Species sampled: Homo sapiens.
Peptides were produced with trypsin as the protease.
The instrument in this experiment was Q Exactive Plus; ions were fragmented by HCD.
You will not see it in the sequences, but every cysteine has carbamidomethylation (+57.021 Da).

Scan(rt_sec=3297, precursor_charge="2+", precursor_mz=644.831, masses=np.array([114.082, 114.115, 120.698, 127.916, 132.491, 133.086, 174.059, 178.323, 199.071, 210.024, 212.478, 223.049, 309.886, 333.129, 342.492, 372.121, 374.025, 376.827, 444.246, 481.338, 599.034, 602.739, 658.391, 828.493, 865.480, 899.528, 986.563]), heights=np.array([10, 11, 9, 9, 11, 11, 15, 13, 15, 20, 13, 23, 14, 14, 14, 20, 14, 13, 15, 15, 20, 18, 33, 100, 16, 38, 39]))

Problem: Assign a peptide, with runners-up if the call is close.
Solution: {"[+42.0106]-MESAGLEQLLR": 0.99}

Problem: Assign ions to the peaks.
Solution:
174.06 b1
372.12 b3-H2O
658.39 y5
828.49 y7
899.53 y8
986.56 y9

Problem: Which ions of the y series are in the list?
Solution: y5, y7, y8 and y9.

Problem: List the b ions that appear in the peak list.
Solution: b1.

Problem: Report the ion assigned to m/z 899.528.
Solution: That peak, m/z 899.528, is y8: the last 8 residues (AGLEQLLR), charge 1+.